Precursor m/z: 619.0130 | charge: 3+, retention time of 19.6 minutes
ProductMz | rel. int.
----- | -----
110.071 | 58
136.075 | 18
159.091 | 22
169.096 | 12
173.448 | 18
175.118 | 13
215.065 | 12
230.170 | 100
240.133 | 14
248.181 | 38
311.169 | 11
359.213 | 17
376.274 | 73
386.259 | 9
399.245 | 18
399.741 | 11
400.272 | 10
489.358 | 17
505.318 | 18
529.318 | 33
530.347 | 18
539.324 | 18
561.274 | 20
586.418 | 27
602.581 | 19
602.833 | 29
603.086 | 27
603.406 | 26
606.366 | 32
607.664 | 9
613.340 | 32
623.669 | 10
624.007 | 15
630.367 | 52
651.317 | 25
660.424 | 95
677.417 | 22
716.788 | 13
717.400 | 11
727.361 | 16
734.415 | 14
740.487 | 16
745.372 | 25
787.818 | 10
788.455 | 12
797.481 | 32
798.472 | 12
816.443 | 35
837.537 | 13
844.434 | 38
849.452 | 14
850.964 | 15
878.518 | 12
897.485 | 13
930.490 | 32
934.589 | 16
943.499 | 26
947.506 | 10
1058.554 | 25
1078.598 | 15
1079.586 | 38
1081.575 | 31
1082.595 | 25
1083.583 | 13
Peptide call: [TMT6plex]-AVETWNQHGNLK[TMT6plex]
Probability correct: 0.99
Mods: a TMT 6/10/11-plex tag on the N-terminus and a TMT 6/10/11-plex tag on K12
Precursor error: +1.0 ppm
Intensity explained: 44%
Cleavages seen: 10 of 11
Precursor neutral mass: 1854.017 Da
Order taken from the database: A1-V2
Assignments: 230.17 is intact tag; 660.42 is y4; 376.27 is y1; 110.07 is immonium H; 630.37 is b4; 816.44 is b5; 529.32 is b3; 797.48 is y5; 930.49 is b6; 613.34 is y8++; 603.41 is y3; 1058.55 is b7; 159.09 is immonium W; 399.25 is y5++; 489.36 is y2; 788.46 is a5; 400.27 is b2

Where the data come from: The biological material was derived from Arabidopsis thaliana. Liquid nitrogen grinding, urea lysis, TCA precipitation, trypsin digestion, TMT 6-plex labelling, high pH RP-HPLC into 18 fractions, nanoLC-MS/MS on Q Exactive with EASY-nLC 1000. The sample: material: seedling. The protease used was trypsin. Peptides were fragmented with HCD and the spectra were recorded on Q Exactive.